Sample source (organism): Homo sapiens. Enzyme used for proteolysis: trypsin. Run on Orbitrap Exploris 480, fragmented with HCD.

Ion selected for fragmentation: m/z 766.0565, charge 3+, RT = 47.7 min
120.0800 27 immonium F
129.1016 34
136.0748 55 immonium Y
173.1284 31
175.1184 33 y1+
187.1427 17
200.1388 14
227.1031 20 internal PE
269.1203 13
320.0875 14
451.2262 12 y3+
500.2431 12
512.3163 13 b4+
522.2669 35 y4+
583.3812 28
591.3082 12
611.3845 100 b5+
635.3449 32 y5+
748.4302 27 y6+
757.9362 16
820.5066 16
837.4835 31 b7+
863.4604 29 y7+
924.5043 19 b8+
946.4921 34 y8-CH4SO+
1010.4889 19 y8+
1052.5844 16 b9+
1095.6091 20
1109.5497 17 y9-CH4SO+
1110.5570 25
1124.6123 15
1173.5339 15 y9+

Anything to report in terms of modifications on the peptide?
Yes (oxidation on M12).

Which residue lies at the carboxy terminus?
Arginine, written R.

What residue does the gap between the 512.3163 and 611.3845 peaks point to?
Measured gap 99.0682 versus residue mass 99.0684: a match to valine (V).

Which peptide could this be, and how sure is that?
{"IRELVPESQAYM(+15.99)DLLAFER": "secure"}

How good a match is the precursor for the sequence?
Taking 766.0596 as the calculated m/z, the error equals -4.0 ppm.

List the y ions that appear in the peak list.
y1, y3, y4, y5, y6, y7, y8 and y9.